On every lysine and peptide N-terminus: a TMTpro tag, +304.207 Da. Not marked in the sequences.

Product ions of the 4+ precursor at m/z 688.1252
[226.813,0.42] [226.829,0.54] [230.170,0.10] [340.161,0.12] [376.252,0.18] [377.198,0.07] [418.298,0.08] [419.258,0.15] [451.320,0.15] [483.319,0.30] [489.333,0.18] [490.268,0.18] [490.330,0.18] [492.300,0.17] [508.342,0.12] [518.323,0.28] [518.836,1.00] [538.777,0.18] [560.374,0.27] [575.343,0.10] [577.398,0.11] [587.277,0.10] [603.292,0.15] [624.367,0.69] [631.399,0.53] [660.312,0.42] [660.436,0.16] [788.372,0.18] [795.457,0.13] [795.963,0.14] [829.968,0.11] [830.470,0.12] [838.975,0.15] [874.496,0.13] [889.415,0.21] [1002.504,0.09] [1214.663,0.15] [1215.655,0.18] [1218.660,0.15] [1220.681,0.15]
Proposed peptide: IDKAPQNVDSALTQGPEMAR
Assignment confidence: secure
Calculated monoisotopic mass: 2748.4726 Da
Precursor mass error: -0.3 ppm
Share of listed intensity explained: 45%
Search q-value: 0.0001
Residues the ladder does not order: D2-K3, P5-Q6, N7-D9, P16-E17, M18-R20
Annotation: 340.161: internal PQN | 377.198: y3 | 418.298: b1 | 483.319: b3²⁺ | 518.836: b4²⁺ | 603.292: y5 | 631.399: b6²⁺ | 660.312: y6 | 788.372: y7 | 795.457: b9²⁺ | 795.963: b9²⁺ iso1 | 829.968: b10-H2O²⁺ | 830.470: b10-NH3²⁺ | 838.975: b10²⁺ | 874.496: b11²⁺ | 889.415: y8 | 1002.504: y9

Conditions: enzyme=trypsin. Mass spectrometer: Orbitrap Fusion Lumos.